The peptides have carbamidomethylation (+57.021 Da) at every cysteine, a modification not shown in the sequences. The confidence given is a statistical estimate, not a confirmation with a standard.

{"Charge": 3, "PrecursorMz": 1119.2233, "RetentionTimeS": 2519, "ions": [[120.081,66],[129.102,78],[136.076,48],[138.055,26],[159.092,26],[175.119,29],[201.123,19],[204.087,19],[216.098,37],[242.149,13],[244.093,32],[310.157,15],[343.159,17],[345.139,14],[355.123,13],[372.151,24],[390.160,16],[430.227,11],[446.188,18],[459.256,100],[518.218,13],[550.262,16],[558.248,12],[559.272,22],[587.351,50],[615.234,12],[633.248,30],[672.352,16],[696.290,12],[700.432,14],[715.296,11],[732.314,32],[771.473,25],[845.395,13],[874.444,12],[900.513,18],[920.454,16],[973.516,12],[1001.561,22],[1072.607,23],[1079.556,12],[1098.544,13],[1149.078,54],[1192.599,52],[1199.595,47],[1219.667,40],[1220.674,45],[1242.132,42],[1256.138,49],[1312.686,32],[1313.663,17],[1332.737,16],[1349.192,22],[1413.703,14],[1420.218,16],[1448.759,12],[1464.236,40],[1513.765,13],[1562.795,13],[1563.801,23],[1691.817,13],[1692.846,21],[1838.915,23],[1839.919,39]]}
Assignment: unknown
Neutral mass: 3354.648 Da

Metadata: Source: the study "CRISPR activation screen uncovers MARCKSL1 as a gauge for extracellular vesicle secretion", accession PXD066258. This one is from Homo sapiens. Enzyme used for proteolysis: trypsin. The fragments were produced by HCD.